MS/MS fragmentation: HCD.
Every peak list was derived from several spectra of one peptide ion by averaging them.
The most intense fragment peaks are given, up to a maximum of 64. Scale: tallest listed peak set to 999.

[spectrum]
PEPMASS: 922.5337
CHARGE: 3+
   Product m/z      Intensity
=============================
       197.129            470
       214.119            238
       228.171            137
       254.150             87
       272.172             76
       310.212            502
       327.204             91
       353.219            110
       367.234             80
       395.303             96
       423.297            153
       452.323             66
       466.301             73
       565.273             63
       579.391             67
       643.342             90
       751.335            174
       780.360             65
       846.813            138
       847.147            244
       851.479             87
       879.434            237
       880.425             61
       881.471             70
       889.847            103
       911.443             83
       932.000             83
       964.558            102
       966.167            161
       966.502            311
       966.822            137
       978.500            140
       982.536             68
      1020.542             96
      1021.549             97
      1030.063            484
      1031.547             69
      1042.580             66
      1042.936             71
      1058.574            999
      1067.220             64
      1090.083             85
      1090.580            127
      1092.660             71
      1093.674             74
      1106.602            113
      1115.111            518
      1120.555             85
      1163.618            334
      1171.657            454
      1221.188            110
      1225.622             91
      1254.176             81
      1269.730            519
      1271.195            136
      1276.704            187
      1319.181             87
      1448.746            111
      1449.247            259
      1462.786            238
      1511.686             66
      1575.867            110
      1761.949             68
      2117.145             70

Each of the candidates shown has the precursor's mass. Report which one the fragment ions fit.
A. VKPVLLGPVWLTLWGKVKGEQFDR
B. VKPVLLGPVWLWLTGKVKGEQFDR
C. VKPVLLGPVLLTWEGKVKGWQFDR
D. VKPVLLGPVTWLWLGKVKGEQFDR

Candidate D. Matched b and y ion counts: 15 for A, 14 for B, 11 for C and 19 for D.

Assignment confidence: secure
Annotation: y18++ = 1058.57; y22++ = 1269.73; y19++ = 1115.11; int PVL = 310.21; y17++ = 1030.06; int PV = 197.13; y20++ = 1171.66; y10 = 1163.62; y22+++ M+1 = 847.15; y12 = 1462.79; y7 = 879.43; y11 = 1276.70; y6 = 751.34; int PVLL = 423.30; y8 = 978.50; y22+++ = 846.81; b2 = 228.17; y9 = 1106.60; y21++ = 1221.19; y13 = 1575.87; y17-NH3++ = 1021.55; int GPV = 254.15; y15++ = 932.00; int LGPV = 367.23; b20-NH3++ = 1092.66; y14++ = 881.47; y14 = 1761.95; y4 = 565.27; y7 M+1 = 880.43